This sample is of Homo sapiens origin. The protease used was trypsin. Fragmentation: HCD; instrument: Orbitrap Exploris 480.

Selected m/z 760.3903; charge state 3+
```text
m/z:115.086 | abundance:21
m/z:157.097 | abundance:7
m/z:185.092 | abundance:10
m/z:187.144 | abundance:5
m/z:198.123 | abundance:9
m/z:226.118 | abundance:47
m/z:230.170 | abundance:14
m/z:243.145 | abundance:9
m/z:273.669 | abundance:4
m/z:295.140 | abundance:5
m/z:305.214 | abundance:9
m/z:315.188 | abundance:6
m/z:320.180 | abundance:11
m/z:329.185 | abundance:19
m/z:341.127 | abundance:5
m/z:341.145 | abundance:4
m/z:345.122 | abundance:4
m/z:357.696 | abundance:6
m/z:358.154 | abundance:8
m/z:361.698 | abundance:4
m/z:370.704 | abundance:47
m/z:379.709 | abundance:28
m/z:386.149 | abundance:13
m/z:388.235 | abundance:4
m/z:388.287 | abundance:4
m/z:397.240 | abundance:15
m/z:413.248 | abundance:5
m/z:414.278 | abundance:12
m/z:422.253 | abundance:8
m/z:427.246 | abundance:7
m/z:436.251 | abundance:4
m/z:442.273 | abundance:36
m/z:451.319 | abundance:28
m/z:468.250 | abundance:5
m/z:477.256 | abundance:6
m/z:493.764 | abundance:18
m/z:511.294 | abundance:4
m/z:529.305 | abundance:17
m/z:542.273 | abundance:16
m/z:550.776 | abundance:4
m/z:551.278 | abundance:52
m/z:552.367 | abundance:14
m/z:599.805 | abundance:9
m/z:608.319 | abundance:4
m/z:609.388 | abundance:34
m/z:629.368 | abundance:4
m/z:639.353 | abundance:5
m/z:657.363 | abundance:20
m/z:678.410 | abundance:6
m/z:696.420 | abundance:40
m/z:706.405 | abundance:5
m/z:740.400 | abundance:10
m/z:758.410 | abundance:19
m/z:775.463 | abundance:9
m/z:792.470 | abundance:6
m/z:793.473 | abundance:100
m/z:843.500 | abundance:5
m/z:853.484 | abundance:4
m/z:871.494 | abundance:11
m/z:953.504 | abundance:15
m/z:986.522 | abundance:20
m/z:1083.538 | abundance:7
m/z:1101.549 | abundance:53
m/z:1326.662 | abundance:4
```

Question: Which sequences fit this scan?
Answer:
  (+304.21)-HSQTIDDPQC(+57.02)PSGTK(+304.21) (prob. 0.99)

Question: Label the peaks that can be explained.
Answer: internal PS-CO at 157.10, internal PS at 185.09, internal PQ-CO at 198.12, internal PQ at 226.12, cleaved tag at 305.21, b(3)-H2O 2+ at 320.18, b(3) 2+ at 329.19, internal DPQ at 341.15, internal C(+57.02)PS at 345.12, b(4)-H2O 2+ at 370.70, b(4) 2+ at 379.71, internal PQC(+57.02) at 386.15, y(5)-H2O 2+ at 388.24, y(5) 2+ at 397.24, a(1) at 414.28, b(5)-H2O 2+ at 427.25, b(5) 2+ at 436.25, b(1) at 442.27, y(1) at 451.32, y(6)-H2O 2+ at 468.25, y(6) 2+ at 477.26, b(6) 2+ at 493.76, b(2)-H2O at 511.29, b(2) at 529.31, b(7)-H2O 2+ at 542.27, b(7) 2+ at 551.28, y(2) at 552.37, b(8) 2+ at 599.81, y(3) at 609.39, a(3) at 629.37, b(3)-H2O at 639.35, b(3) at 657.36, y(4)-H2O at 678.41, y(4) at 696.42, b(4)-H2O at 740.40, b(4) at 758.41, y(5)-H2O at 775.46, y(5) at 793.47, a(5) at 843.50, b(5)-H2O at 853.48, b(5) at 871.49, y(6) at 953.50, b(6) at 986.52, b(7)-H2O at 1083.54, b(7) at 1101.55, b(9) at 1326.66

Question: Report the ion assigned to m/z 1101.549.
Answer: The identity of the m/z 1101.549 peak is b(7): the first 7 residues (HSQTIDD), charge 1+.

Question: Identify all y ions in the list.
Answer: y1, y2, y3, y4, y5 and y6.

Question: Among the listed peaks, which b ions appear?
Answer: b1, b2, b3, b4, b5, b6, b7, b8 and b9.

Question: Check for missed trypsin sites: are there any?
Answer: Zero missed sites.